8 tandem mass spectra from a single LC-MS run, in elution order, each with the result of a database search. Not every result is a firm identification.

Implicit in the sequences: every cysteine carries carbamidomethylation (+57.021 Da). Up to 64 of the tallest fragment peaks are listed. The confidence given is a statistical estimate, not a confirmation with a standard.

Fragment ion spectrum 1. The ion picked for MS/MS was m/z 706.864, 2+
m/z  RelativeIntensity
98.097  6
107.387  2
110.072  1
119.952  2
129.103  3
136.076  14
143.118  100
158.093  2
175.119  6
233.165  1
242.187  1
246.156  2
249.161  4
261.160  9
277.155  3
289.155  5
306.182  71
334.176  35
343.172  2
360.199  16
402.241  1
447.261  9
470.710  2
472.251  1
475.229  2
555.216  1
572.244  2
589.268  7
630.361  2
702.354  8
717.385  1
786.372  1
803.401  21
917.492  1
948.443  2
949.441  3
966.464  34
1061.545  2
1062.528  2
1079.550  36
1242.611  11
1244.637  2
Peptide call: unidentified
Measured neutral mass: 1411.713 Da

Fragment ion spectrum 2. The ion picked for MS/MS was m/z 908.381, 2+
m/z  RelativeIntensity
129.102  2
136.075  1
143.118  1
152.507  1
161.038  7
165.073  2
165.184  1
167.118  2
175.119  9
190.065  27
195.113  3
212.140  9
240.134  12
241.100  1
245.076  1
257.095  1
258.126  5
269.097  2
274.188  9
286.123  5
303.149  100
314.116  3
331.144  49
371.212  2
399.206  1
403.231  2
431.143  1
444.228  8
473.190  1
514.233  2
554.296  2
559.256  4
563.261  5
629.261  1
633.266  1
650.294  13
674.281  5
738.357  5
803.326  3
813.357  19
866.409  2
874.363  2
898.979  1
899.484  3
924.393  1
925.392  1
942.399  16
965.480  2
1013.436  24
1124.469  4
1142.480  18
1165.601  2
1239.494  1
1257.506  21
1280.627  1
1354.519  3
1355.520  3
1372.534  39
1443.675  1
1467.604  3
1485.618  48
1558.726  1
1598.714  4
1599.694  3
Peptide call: unassigned
Measured neutral mass: 1814.747 Da
A peptide near this m/z would explain some peaks: EKDYDSLVQPGFFDR, charge 2, m/z 908.43; its peaks: y1 175.119, y6 738.357, y8 965.480, y10 1165.601, y11 1280.627, y13 1558.726

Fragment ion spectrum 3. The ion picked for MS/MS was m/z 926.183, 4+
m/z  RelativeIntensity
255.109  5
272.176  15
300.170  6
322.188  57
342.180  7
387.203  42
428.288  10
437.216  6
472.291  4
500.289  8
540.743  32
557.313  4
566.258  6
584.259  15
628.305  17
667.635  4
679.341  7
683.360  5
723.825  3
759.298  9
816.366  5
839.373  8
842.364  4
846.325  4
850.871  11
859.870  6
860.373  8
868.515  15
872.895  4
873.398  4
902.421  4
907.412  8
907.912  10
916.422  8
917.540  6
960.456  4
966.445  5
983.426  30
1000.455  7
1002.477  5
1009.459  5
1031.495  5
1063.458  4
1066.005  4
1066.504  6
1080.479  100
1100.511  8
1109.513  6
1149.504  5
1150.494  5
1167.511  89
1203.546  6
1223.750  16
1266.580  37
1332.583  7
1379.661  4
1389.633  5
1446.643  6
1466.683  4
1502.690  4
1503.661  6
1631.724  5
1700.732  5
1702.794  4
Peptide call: no reliable match
Measured neutral mass: 3700.703 Da

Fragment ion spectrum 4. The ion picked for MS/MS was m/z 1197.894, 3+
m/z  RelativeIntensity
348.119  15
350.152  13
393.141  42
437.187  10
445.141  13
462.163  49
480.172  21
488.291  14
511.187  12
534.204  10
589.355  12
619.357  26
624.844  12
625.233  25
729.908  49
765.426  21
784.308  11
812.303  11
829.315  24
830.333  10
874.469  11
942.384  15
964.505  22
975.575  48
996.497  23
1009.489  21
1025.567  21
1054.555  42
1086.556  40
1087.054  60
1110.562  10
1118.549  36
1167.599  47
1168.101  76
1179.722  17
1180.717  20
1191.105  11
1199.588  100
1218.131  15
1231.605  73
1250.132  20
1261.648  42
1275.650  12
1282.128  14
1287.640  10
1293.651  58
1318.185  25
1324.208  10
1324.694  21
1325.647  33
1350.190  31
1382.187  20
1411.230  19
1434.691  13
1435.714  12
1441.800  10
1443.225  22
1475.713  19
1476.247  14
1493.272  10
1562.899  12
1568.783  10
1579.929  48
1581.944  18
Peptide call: NDYSYWLSTPEPM[+15.9949]PM[+15.9949]SMAPITGDSIRPFISR (favoured); alternatively NDYSYWLSTPEPM[+15.9949]PMSM[+15.9949]APITGDSIRPFISR (outside chance)
The peaks do not settle the modification site.
Measured neutral mass: 3590.660 Da
Ions assigned under the best match:
- 619.357: y5
- 975.575: y8 +SIR
- 488.291: y8^2
- 624.844: y11^2 +TGD
- 729.908: y13^2 +PI
- 765.426: y14^2 +A
- 874.469: y16^2 +SM
- 996.497: y18^2 +PM[+15.9949]
- 1118.549: y20^2 +PM[+15.9949]
- 1231.605: y22^2 +PE
- 1282.128: y23^2 +T
- 1325.647: y24^2 +S
- 1382.187: y25^2 +L
- 393.141: b3 +NDY
- 480.172: b4 +S
- 829.315: b6 +YW
- 942.384: b7 +L
- 1441.800: y13-17
- 964.505: y18-64^2
- 1086.556: y20-64^2
- 1250.132: y23-64^2
- 1350.190: y25-64^2
- 462.163: b4-18
- 625.233: b5-18
- 812.303: b6-17
- 534.204: int PM[+15.9949]SMA
- 1087.054: y20-64^2 iso1

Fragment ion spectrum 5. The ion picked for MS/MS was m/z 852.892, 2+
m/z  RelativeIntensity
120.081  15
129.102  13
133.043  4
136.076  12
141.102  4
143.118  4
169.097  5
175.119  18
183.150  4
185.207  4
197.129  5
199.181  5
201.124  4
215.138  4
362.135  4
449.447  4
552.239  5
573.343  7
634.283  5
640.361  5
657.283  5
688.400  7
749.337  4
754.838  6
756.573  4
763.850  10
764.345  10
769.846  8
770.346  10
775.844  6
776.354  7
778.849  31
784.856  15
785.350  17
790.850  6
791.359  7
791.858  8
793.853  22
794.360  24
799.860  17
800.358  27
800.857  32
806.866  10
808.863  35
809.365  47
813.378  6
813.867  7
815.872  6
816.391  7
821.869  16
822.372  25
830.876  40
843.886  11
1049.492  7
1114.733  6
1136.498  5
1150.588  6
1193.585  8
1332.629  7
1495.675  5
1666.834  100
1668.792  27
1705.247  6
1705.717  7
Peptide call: no peptide assigned
Measured neutral mass: 1703.769 Da

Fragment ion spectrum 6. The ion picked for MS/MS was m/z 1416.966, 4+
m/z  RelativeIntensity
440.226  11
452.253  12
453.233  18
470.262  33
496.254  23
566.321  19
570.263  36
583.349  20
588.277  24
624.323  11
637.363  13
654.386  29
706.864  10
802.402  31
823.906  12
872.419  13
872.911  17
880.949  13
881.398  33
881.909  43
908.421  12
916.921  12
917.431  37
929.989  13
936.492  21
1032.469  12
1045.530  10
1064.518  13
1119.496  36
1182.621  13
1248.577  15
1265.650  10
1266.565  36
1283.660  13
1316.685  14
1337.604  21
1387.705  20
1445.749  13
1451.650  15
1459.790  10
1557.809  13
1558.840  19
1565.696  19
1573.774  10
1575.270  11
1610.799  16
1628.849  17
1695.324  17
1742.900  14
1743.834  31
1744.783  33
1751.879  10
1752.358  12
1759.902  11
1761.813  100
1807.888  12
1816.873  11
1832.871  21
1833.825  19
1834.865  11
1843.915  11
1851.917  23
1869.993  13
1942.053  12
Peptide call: no confident match
Measured neutral mass: 5663.835 Da

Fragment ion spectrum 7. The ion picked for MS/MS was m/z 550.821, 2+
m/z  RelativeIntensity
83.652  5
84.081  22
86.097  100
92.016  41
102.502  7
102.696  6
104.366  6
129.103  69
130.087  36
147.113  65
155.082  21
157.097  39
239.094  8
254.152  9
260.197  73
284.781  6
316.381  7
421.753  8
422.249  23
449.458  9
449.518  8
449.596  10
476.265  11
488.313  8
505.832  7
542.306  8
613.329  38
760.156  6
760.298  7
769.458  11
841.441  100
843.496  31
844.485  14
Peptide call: no peptide assigned
Measured neutral mass: 1099.627 Da

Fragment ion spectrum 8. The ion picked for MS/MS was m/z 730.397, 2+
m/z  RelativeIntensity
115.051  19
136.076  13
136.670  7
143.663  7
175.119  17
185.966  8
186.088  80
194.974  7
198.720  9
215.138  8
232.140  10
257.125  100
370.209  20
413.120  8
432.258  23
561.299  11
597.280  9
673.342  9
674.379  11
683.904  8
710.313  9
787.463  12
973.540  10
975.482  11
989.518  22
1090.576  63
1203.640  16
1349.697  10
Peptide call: unidentified
Measured neutral mass: 1458.779 Da

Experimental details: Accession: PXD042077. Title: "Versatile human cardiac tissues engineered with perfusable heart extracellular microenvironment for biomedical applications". Source organism: Sus scrofa domesticus. Experimental condition: material: decellularized heart extracellular matrix hydrogel. The peptides come from proteins digested with trypsin. Spectra were recorded on Q Exactive HF using HCD fragmentation.